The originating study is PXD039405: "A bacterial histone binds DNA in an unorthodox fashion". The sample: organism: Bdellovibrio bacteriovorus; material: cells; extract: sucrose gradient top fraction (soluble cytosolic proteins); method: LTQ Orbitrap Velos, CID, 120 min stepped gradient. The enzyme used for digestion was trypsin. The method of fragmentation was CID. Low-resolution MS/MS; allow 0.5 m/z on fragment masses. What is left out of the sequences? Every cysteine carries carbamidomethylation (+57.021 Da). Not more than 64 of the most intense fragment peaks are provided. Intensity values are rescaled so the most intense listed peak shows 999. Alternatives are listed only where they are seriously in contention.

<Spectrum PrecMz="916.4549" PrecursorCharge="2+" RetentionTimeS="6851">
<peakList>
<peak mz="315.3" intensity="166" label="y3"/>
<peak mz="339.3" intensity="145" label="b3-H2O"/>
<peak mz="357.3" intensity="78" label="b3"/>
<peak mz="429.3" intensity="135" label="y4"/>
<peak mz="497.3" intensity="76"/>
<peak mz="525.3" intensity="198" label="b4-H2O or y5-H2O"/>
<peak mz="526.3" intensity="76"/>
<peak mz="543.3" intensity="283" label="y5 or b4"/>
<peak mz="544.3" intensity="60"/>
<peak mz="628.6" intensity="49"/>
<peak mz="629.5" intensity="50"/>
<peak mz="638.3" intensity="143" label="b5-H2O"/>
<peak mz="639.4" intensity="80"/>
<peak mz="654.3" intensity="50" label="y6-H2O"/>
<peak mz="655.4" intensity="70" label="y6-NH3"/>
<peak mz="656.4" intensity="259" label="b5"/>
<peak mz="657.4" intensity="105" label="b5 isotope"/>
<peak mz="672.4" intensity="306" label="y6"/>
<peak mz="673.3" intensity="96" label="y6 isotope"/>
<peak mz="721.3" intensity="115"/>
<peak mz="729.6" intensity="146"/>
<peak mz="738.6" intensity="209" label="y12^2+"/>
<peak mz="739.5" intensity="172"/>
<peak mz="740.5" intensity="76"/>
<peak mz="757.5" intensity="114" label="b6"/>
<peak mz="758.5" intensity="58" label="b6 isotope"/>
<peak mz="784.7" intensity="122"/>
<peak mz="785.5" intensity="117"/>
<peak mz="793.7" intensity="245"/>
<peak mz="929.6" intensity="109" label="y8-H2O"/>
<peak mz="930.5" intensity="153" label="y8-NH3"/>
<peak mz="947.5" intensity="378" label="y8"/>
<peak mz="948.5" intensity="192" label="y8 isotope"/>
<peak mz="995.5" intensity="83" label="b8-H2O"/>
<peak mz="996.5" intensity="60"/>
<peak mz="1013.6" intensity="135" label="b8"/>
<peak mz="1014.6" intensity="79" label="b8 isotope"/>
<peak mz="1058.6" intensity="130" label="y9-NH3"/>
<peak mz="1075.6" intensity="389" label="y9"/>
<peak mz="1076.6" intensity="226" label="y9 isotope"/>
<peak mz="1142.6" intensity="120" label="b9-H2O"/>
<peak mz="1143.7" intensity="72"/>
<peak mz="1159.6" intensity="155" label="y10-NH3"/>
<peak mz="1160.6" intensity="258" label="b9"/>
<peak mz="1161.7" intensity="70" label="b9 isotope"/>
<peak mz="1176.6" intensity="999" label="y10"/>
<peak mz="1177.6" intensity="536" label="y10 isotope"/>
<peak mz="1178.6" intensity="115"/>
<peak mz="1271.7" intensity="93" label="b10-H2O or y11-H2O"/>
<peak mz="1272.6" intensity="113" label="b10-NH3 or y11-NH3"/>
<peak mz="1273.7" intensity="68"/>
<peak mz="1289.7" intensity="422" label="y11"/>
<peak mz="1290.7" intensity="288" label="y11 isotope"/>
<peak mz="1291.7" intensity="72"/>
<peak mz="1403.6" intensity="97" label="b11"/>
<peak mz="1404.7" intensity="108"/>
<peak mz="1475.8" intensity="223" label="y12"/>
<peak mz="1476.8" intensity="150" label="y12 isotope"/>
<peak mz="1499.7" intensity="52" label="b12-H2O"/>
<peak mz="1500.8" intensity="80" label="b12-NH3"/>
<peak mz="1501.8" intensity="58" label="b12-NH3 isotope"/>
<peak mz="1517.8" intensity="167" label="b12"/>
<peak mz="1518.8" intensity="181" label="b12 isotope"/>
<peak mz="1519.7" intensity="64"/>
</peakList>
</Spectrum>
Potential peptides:
#1 EVQWLTQQFENNPAK | confident, 99%
Monoisotopic mass: 1830.8901 Da; Intensity explained: 81%; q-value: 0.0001; Taxon: Bdellovibrio bacteriovorus; Measured neutral mass: 1830.895 Da